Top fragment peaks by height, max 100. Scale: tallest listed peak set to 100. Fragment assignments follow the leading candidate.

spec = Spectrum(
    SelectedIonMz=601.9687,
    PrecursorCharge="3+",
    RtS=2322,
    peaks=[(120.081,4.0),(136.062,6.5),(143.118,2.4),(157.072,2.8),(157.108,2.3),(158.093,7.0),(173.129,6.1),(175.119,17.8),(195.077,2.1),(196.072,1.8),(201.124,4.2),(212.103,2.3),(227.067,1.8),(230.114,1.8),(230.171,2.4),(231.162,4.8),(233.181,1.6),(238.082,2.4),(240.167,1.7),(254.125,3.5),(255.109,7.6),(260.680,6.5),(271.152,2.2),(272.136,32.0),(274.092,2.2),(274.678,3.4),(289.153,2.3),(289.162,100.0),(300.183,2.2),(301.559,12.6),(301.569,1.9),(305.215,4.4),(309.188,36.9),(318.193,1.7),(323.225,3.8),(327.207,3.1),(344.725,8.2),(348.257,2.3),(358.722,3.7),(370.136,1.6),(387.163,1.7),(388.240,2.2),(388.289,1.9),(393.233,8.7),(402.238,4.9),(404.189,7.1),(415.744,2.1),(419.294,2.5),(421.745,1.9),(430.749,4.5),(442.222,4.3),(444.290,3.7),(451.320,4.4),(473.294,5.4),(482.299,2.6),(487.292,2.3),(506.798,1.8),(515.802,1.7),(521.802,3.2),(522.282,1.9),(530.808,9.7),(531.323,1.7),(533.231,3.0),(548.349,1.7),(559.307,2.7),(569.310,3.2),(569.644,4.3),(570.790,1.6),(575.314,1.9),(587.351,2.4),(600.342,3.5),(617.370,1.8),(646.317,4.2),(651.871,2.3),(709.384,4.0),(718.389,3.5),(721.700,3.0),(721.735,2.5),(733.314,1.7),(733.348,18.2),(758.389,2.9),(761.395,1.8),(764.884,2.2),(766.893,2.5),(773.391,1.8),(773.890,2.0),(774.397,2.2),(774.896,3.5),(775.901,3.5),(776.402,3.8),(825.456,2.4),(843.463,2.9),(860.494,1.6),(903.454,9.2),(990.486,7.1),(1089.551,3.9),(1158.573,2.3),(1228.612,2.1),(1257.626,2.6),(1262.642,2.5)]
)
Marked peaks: 157.108 y1-18, 158.093 y1-17, 173.129 internal IS-28, 175.119 y1, 201.124 internal IS, 231.162 b1^2, 271.152 y2-18, 272.136 y2-17, 274.678 b2^2, 289.162 y2, 305.215 intact tag, 309.188 b3-98^2, 358.722 b4-98^2, 387.163 y3-17, 402.238 b5-98^2, 404.189 y3, 430.749 b6-98^2, 442.222 b5-18^2, 487.292 b7-98^2, 530.808 b8-98^2, 531.323 b2-17, 533.231 y4, 548.349 b2, 569.310 parent-98^3, 569.644 parent-98^3+i, 570.790 b8-18^2, 587.351 b9-98^2, 617.370 b3-98, 646.317 y5, 651.871 b10-98^2, 709.384 b11-98^2, 733.348 y6, 860.494 b6-98, 903.454 y8, 990.486 y9, 1089.551 y10
Proposed peptide: (tmtpro)-RSS(ph)VSGISLEDNR
Estimated confidence: secure, 99%
Modified residues: a TMTpro tag on the N-terminus and phosphorylation on S3 | Chemical formula: C64[13C]7H124N21[15N]2O29P | Precursor error: -0.3 ppm | Cleavages seen: 11 of 12 | Protein's organism: Mus musculus | Observed mass: 1802.884 Da

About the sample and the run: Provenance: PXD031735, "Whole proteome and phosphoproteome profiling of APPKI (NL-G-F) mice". Species of origin: Mus musculus. The sample: material: brain. Proteins were cut into peptides with trypsin. Acquisition details: instrument Q Exactive HF, fragmentation HCD.